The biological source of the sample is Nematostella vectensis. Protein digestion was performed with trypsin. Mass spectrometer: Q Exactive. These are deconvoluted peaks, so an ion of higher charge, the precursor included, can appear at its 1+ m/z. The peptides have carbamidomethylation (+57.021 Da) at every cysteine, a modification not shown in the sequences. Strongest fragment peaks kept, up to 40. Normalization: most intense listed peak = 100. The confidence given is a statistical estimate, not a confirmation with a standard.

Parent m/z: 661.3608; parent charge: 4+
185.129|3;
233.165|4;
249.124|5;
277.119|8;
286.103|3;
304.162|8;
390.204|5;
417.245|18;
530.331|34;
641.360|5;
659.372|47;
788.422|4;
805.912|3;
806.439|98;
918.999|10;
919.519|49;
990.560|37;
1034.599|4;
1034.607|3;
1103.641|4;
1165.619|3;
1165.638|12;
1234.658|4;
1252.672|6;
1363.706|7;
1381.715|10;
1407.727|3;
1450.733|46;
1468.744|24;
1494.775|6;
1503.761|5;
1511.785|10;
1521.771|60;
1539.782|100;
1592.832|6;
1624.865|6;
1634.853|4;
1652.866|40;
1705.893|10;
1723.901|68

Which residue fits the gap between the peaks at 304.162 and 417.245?
Gap 113.083: leucine or isoleucine (L/I), residue mass 113.084.

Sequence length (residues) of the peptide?
Length: 23 residues.

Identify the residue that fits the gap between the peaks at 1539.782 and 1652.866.
The match is leucine or isoleucine (L/I): gap 113.084, residue mass 113.084.

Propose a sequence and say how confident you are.
1) KIGKHELDIMSESAIAIFEIIER, 0.99

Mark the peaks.
304.162 (y2) | 417.245 (y3) | 530.331 (y4) | 659.372 (y5) | 806.439 (y6) | 919.519 (y7) | 990.560 (y8) | 1103.641 (y9) | 1034.599 (b9) | 1165.638 (b10) | 1252.672 (b11) | 1381.715 (b12) | 1468.744 (b13) | 1539.782 (b14) | 1652.866 (b15) | 1723.901 (b16) | 918.999 (b17(2+)) | 1234.658 (b22(2+)) | 641.360 (y5-18) | 788.422 (y6-18) | 1363.706 (b12-18) | 1450.733 (b13-18) | 1521.771 (b14-18) | 1634.853 (b15-18) | 1705.893 (b16-18) | 1511.785 (a14) | 1624.865 (a15) | 185.129 (internal-AI) | 249.124 (internal-FE-28) | 277.119 (internal-FE) | 390.204 (internal-IFE)

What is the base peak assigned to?
Assignment for m/z 1539.782: b14, i.e. the first 14 residues (KIGKHELDIMSESA), charge 1+.

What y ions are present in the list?
y2, y3, y4, y5, y6, y7, y8 and y9.

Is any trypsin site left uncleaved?
2 found, after K1 and K4.